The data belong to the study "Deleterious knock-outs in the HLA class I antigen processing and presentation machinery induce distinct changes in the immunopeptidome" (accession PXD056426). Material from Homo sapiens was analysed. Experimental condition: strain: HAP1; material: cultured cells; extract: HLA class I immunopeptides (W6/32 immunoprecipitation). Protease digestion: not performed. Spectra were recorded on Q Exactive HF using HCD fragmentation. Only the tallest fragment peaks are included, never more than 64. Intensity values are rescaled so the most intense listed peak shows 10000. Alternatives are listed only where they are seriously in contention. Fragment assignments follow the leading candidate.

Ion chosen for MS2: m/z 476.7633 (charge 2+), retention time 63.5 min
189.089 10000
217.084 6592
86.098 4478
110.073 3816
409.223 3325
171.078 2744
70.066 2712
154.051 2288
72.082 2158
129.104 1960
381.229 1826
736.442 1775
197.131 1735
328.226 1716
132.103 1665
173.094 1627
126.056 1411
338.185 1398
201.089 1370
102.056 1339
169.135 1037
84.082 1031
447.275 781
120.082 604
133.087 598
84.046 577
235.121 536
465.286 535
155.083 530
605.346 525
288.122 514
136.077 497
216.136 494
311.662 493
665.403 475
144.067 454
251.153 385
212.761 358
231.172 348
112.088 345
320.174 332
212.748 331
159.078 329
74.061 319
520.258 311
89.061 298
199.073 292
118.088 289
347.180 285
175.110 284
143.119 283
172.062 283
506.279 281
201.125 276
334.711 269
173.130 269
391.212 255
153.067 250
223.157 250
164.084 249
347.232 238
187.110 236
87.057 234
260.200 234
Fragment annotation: 70.07 [immonium P], 72.08 [immonium V], 84.05 [immonium E-H2O], 86.10 [immonium L/I], 102.06 [immonium E], 110.07 [immonium H], 132.10 [y(1)], 159.08 [internal-AS], 169.14 [internal-PV-CO], 173.09 [internal-EA-CO], 173.13 [internal-SL-CO], 189.09 [a(2)], 197.13 [internal-PV], 199.07 [b(2)-H2O], 201.09 [internal-EA], 201.13 [internal-SL], 217.08 [b(2)], 223.16 [internal-LH-CO], 231.17 [y(2)], 235.12 [internal-HP], 251.15 [internal-LH], 288.12 [b(3)], 320.17 [internal-SLH-H2O], 328.23 [y(3)], 338.19 [internal-SLH], 409.22 [internal-ASLH], 447.28 [y(4)-H2O], 465.29 [y(4)], 665.40 [y(6)], 736.44 [y(7)]
Proposed peptide: SEASLHPVL
Chance of being right: 0.98
Also possible: -
PTMs: none | Theoretical neutral mass: 951.5025 Da | Precursor mass error: +10.0 ppm | Matched intensity: 71% | Bonds covered: 6 of 8 | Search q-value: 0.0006 | From protein: Actin-like protein 6A (ACTL6A, O96019) | Position in protein: 113-121 | Measured neutral mass: 951.512 Da | Order not shown by the fragments: S1-E2, S4-L5